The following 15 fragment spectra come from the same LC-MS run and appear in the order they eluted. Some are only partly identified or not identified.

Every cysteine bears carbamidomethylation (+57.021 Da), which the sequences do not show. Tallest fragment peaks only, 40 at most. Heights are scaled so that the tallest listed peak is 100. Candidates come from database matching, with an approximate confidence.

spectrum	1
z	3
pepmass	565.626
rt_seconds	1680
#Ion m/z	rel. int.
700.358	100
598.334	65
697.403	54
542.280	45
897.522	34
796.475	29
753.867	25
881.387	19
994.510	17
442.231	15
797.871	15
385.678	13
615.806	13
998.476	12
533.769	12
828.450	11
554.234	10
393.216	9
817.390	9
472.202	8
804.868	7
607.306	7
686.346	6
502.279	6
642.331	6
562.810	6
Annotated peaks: y6 (598.334), y7 +V (697.403), y8 +V (796.475), y9 +T (897.522), b4 (554.234), b8 (998.476), y11-17(2+) (562.810), b7-18 (881.387)
ID: YKDM(ox)PFTVVGVHSAK
Confidence: very likely
Other candidates: n/a
Monoisotopic mass: 1693.8498 Da

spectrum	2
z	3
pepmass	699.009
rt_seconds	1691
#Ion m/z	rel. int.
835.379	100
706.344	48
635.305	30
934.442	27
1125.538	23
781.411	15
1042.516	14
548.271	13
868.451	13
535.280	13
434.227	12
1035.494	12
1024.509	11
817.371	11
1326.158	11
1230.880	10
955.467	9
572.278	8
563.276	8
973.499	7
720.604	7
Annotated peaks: y4 (434.227), y5 +N (548.271), y6 +S (635.305), y7 +A (706.344), y8 +E (835.379), y9 +V (934.442), y10 +T (1035.494), b10 (973.499), y8-18 (817.371), b8-18 (781.411), b9-18 (868.451), b10-18 (955.467), b11-18 (1042.516)
ID: VPTVVESSSSSTVEASNSAEK
Confidence: very likely
Other candidates: n/a
Monoisotopic mass: 2093.9964 Da
From protein: DEAD-box ATP-dependent RNA helicase 38 (RH38, Q93ZG7)

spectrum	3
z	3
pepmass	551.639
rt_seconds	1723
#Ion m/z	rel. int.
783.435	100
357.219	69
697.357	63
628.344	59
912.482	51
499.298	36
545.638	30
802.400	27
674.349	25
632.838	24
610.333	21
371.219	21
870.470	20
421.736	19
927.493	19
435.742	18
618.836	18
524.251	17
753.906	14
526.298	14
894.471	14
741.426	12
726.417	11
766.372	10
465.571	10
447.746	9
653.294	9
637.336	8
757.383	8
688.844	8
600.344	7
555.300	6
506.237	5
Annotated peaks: y4 (526.298), y6 +VT (726.417), y7 +G (783.435), y8 +E (912.482), b4 (499.298), b5 +E (628.344), b6 +L (741.426), b6(2+) (371.219), b7 +E (870.470), b7(2+) (435.742), b8 +G (927.493), b11(2+) +VTH (632.838), b12(2+) +E (697.357), b13(2+) +L (753.906), y8-18 (894.471), y8-18(2+) (447.746), b5-18 (610.333), b10-18(2+) (555.300), b12-17(2+) (688.844), a5 (600.344), p-18(3+) (545.638)
ID: RVKDELEGVTHELK
Confidence: near certain
Other candidates: n/a
Monoisotopic mass: 1651.8893 Da

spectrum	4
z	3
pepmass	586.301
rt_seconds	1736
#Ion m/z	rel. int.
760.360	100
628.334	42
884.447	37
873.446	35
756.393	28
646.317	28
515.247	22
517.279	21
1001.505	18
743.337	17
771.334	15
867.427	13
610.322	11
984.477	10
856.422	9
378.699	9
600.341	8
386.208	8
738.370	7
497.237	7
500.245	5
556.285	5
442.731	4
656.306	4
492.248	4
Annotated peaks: y4 (517.279), y5 +E (646.317), y6 +N (760.360), y7 +L (873.446), y8 +Q (1001.505), b3 +KEQ (386.208), b4 +E (515.247), b5 +I (628.334), b6 +Q (756.393), b6(2+) (378.699), b7 +Q (884.447), b7(2+) (442.731), y4-17 (500.245), y6-17 (743.337), y7-17 (856.422), y8-17 (984.477), y8-18(2+) (492.248), b4-18 (497.237), b5-18 (610.322), b7-17 (867.427), a5 (600.341)
ID: KEQEIQQLNENLDR
Confidence: near certain
Other candidates: n/a
Monoisotopic mass: 1755.8751 Da

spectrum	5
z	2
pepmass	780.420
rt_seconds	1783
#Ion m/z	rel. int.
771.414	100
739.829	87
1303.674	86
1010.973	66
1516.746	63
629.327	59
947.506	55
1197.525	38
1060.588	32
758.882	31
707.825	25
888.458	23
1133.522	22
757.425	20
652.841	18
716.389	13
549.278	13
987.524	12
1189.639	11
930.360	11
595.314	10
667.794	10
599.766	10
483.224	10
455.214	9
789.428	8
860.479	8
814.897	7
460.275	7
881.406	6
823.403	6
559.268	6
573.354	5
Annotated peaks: y4 (460.275), y5 +L (573.354), y7 +SE (789.428), y8 +A (860.479), y9 +S (947.506), y10 +I (1060.588), y11 +E (1189.639), y11(2+) (595.314), y12 +N (1303.674), y13(2+) +K (716.389), b7 (771.414), b4-17 (483.224)
ID: QKNEISASELALEK
Confidence: near certain
Other candidates: n/a
Monoisotopic mass: 1558.8203 Da
From protein: MAR-binding filament-like protein 1 (MFP1, Q9LW85)

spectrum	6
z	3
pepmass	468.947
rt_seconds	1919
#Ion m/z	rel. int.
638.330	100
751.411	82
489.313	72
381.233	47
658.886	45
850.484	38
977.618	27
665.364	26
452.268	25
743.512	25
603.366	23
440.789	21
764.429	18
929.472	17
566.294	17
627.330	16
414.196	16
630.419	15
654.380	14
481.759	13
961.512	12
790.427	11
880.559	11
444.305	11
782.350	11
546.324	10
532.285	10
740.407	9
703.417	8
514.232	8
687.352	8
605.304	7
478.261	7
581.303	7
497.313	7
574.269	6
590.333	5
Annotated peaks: y5 (630.419), y6 +L (743.512), y7 +H (880.559), y7(2+) (440.789), y8 +P (977.618), y8(2+) (489.313), y10(2+) +DL (603.366), y11-17(2+) (658.886), int PHLLE (590.333), int PHLLEL (703.417)
ID: AQDLPHLLELKK
Confidence: very likely
Other candidates: n/a
Monoisotopic mass: 1403.8136 Da

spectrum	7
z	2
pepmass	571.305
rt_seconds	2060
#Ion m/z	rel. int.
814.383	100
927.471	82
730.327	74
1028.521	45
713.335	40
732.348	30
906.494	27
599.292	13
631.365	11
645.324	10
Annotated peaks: y4 (599.292), y5 +N (713.335), y6 +T (814.383), y7 +I (927.471), y8 +T (1028.521)
ID: ITITNFNYR
Confidence: near certain
Other candidates: n/a
Monoisotopic mass: 1140.5928 Da
From protein: Protein COBRA (COB, Q94KT8)

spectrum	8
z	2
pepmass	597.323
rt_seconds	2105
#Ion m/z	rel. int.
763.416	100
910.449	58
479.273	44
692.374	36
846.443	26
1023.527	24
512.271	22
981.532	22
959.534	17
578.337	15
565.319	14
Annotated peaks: y5 (578.337), y6 +N (692.374), y7 +A (763.416), y8 +M(ox) (910.449), y9 +L (1023.527), y9(2+) (512.271), y9-64 (959.534)
ID: GILM(ox)ANVFQGK
Confidence: near certain
Other candidates: n/a
Monoisotopic mass: 1192.6274 Da

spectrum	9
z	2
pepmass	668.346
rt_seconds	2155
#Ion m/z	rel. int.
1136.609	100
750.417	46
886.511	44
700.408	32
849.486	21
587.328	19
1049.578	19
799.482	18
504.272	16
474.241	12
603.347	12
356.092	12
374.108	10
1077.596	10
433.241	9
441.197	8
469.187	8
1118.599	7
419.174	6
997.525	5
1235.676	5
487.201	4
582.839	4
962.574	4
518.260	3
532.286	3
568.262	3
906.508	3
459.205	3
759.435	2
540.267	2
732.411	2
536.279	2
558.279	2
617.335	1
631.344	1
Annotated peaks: y5 (433.241), y6 +A (504.272), y7 +V (603.347), y8 +F (750.417), y9 +V (849.486), y10 +L (962.574), y11 +D (1077.596), b4 (487.201), y8-18 (732.411), b4-18 (469.187), b5-18 (568.262)
ID: EEDLVFVAGATGK
Confidence: near certain
Other candidates: n/a
Monoisotopic mass: 1334.6718 Da

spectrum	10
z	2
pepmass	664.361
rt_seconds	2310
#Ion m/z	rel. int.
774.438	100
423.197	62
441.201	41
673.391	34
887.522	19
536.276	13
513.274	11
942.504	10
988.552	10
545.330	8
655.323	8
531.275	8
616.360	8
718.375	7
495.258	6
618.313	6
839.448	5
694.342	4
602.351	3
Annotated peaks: y5 (545.330), y6 +A (616.360), y7 +G (673.391), y8 +T (774.438), y9 +I (887.522), y10 +T (988.552), b4 (441.201), b6 +IT (655.323), b5-18 (536.276), b7-18 (694.342)
ID: (pyro)-QDITITGASTLPK
Confidence: near certain
Other candidates: n/a
Monoisotopic mass: 1326.7031 Da

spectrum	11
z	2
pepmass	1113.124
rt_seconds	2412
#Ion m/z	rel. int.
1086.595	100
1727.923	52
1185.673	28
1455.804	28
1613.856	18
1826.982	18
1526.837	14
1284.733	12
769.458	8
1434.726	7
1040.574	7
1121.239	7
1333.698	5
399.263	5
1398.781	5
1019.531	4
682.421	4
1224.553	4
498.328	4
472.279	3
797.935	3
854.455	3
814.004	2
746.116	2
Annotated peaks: y6 (682.421), y7 +S (769.458), y10 +PGY (1086.595), y11 +V (1185.673), y12 +V (1284.733), y13 +N (1398.781), y14 +G (1455.804), y15 +A (1526.837), y16 +S (1613.856), y17 +N (1727.923), y18 +V (1826.982), b4 (399.263), b5 +V (498.328), b11 (1040.574)
ID: SVVLVNSAGNVVPGYSPLPISR
Confidence: near certain
Other candidates: n/a
Monoisotopic mass: 2224.2216 Da

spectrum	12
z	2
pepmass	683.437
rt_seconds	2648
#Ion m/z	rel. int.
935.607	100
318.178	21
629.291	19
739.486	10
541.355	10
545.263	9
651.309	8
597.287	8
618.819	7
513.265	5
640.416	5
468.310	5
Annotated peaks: y5 (541.355), y6 +V (640.416), y7 +V (739.486), y9 +PV (935.607), y9(2+) (468.310), b3 +FGI (318.178)
ID: FGIIPVVVPVGIR
Confidence: very likely
Other candidates: n/a
Monoisotopic mass: 1364.8544 Da

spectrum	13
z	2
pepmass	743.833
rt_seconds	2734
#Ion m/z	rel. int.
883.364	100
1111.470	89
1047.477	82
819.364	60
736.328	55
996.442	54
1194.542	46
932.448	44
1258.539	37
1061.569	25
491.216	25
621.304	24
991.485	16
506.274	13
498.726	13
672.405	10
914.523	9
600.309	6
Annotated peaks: y5 (491.216), y11 (1258.539), b8 (996.442), b9 +D (1111.470)
ID: EVFVFCDVDGDGK
Confidence: very likely
Other candidates: n/a
Monoisotopic mass: 1485.6446 Da
From protein: Probable calcium-binding protein CML34 (CML34, Q9SRP5)

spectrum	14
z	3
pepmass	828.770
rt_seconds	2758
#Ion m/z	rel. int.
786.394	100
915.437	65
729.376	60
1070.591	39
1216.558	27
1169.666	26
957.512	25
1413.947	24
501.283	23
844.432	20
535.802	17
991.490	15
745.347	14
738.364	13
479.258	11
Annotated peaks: y4 (501.283), y6 +PM (729.376), y7 +G (786.394), y8 +E (915.437), y11 +DSV (1216.558), b7 (745.347), b8 +V (844.432), b9 +L (957.512), b10 +L (1070.591), b11 +V (1169.666)
ID: VLNM(ox)VDGVLLVVDSVEGPMPQTR
Confidence: very likely
Other candidates: n/a
Monoisotopic mass: 2483.2764 Da

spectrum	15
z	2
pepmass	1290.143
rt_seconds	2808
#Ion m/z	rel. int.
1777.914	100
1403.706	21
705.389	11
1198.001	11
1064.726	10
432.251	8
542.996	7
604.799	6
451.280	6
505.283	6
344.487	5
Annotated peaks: y4 (432.251), y7 +SSV (705.389), y17 (1777.914)
ID: DSVGSAADVSSSILDDELLSSVSAVR
Confidence: toss-up
Other candidates: n/a

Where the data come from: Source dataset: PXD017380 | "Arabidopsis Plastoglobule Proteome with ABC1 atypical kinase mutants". Taxon: Arabidopsis thaliana. Sample conditions: strain: Col-0; time: 2.5 weeks growth; medium: soil, 16 hour photoperiod. Digest: trypsin. Spectrometer: Q Exactive.